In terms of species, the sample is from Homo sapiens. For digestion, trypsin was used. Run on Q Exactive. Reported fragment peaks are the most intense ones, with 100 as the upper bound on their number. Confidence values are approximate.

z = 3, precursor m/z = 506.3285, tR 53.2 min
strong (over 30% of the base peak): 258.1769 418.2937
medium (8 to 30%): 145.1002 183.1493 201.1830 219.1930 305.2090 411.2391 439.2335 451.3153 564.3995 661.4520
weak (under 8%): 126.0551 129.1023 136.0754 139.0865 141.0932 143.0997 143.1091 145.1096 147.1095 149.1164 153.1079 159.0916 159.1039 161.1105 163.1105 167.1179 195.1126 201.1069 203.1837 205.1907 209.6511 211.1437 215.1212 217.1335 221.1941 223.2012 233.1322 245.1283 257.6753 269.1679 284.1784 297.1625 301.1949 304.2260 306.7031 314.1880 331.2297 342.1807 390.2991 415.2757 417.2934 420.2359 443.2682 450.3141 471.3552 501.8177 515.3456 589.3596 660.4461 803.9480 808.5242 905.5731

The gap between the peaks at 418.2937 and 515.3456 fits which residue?
gap=97.0519; residue=proline (P); residue mass=97.0528

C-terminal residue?
K, that is, lysine.

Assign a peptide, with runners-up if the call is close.
* [iTRAQ8plex]-LPPPFPLK[iTRAQ8plex] | 0.99

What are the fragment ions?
{"y1": 451.3153, "y2": 564.3995, "y3": 661.4520, "y3(2+)": 331.2297, "y4": 808.5242, "y5": 905.5731, "y6(2+)": 501.8177, "b1": 418.2937, "b2": 515.3456, "a1": 390.2991, "internal PP-28": 167.1179, "internal PL-28": 183.1493, "internal PP": 195.1126, "internal PL": 211.1437, "internal PF-28": 217.1335, "internal PF": 245.1283, "internal PPF": 342.1807, "internal PPPF": 439.2335, "whole tag": 305.2090}

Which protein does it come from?
Tryptase beta-2 (TPSB2, P20231), residues 169 to 176; it is shared, with other genes numbering 1.